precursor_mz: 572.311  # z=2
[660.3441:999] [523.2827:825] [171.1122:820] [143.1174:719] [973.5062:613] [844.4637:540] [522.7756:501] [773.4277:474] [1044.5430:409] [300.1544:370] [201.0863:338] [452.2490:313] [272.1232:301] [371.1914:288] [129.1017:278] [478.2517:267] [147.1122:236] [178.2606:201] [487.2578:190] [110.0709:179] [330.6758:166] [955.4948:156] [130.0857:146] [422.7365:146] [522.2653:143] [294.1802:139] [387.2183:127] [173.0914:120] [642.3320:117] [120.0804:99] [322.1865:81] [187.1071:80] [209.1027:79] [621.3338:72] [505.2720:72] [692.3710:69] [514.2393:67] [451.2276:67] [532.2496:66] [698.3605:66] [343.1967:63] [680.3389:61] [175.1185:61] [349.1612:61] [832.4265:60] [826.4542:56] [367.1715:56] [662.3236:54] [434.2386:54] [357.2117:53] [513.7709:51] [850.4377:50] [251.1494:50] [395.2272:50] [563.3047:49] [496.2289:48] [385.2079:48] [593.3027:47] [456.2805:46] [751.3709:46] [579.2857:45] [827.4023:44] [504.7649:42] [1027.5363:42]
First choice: VAEAIHAGTFK, probability 0.99
Mods: none | Elemental formula: C52H82N14O15 | Order not fixed by the main ion series: none
Fragment matches: 147.1122 is y1; 294.1802 is y2; 395.2272 is y3; 452.2490 is y4; 523.2827 is y5; 660.3441 is y6; 330.6758 is y6^2; 773.4277 is y7; 387.2183 is y7^2; 844.4637 is y8; 422.7365 is y8^2; 973.5062 is y9; 487.2578 is y9^2; 1044.5430 is y10; 522.7756 is y10^2; 171.1122 is b2; 300.1544 is b3; 371.1914 is b4; 621.3338 is b6; 692.3710 is b7; 850.4377 is b9; 129.1017 is y1-H2O; 130.0857 is y1-NH3; 434.2386 is y4-H2O; 505.2720 is y5-H2O; 642.3320 is y6-H2O; 826.4542 is y8-H2O; 955.4948 is y9-H2O; 478.2517 is y9-H2O^2; 513.7709 is y10-H2O^2; 832.4265 is b9-H2O; 143.1174 is a2; 343.1967 is a4; 563.3047 is precursor-H2O^2; 173.0914 is internal AE-CO; 201.0863 is internal AE; 209.1027 is internal HA; 251.1494 is internal IH; 272.1232 is internal AEA; 322.1865 is internal AIH; 367.1715 is internal HAGT; 385.2079 is internal AEAI; 451.2276 is internal EAIH; 110.0709 is immonium H; 120.0804 is immonium F

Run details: The peptides result from digestion with trypsin. Fragment spectra were generated by HCD and measured on Orbitrap Fusion Lumos.